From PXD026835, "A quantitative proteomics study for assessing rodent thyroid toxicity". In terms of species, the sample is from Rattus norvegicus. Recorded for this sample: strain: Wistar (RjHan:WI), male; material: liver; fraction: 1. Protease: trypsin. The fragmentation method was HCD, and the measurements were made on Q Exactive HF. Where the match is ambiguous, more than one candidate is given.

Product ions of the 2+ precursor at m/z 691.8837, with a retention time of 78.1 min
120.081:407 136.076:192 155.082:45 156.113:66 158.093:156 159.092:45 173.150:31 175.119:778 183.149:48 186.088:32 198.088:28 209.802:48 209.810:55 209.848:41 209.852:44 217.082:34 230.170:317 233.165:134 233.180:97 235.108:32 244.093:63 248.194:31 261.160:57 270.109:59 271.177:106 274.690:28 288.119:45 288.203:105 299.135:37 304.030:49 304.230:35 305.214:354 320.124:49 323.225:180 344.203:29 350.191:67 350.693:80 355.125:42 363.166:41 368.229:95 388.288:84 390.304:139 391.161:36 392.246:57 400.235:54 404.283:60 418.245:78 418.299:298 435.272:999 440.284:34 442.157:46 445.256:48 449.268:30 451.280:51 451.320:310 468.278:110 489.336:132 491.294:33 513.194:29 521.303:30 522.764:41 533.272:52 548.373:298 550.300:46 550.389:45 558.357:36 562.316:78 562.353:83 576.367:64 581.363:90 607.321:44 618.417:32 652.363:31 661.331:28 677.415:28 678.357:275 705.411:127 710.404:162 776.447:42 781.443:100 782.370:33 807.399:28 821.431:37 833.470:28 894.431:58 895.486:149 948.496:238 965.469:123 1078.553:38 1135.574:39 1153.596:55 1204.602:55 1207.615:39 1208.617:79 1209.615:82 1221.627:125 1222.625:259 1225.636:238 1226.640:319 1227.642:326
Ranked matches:
1. [TMTpro]-LASEAGDFLR [firm, 99%]
Modifications: a TMTpro tag on the N-terminus; Monoisotopic mass: 1381.7526 Da; Mass error: +0.2 ppm; Bonds covered: 9 of 9; Order not shown by the fragments: none
Fragment annotation: imm F = 120.081, y1-NH3 = 158.093, y1 = 175.119, int SE = 217.082, int FL-CO = 233.165, int AGD = 244.093, int FL = 261.160, int ASE-H2O = 270.109, y2-NH3 = 271.177, int ASE = 288.119, y2 = 288.203, tag ion = 305.214, int GDF = 320.124, a1 = 390.304, int AGDF = 391.161, y3-NH3 = 418.245, b1 = 418.299, y3 = 435.272, b2 = 489.336, y4-NH3 = 533.272, a3 = 548.373, y4 = 550.300, b3-H2O = 558.357, b3 = 576.367, y5 = 607.321, y6-NH3 = 661.331, a4 = 677.415, y6 = 678.357, b4 = 705.411, b5 = 776.447, y7 = 807.399, b6 = 833.470, y8 = 894.431, b7 = 948.496, y9 = 965.469